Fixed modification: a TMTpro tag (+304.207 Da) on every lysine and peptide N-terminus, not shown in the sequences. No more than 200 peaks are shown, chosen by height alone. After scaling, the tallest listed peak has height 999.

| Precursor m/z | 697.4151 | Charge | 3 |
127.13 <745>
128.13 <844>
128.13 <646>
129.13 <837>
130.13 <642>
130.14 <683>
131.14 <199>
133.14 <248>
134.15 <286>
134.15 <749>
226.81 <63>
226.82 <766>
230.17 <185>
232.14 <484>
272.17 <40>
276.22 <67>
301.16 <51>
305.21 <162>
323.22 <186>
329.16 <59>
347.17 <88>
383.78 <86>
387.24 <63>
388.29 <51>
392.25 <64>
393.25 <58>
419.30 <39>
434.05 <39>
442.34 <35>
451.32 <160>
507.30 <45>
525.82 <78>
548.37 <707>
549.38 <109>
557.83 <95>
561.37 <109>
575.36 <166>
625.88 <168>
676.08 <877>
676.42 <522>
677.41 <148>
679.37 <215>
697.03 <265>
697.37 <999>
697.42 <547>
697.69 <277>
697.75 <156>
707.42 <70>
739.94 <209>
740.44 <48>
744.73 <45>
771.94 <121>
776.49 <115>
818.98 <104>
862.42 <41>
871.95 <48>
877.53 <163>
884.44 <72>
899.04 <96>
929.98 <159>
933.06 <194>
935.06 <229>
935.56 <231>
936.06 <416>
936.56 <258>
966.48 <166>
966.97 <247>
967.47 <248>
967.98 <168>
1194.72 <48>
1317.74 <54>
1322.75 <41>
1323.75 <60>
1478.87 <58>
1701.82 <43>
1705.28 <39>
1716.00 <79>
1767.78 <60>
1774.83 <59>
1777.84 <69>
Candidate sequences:
1. M(+15.99)KETVTVEPK	confident
PTMs: oxidation on M1; Precursor mass error: -1.9 ppm; Bonds covered: 7 of 9; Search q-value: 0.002; Residues whose order the peaks leave open: M1-E3
Peak identities: y1 (451.32), y2 (548.37), y4 (776.49), y5 (877.53), b3²⁺ (507.30), b4²⁺ (557.83), b7²⁺ (707.42), b8²⁺ (771.94), b8-CH4SO (1478.87), precursor-CH4SO³⁺ (676.08), precursor³⁺ (697.42), tag ion (305.21), tag reporter (127.13), tag reporter (128.13), tag reporter (128.13), tag reporter (129.13), tag reporter (130.13), tag reporter (130.14), tag reporter (131.14), tag reporter (133.14), tag reporter (134.15), tag reporter (134.15), y2 M+1 (549.38), precursor-CH4SO³⁺ M+1 (676.42), precursor³⁺ M+1 (697.75)

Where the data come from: Proteolysis: trypsin. The measurements were made on Orbitrap Fusion Lumos.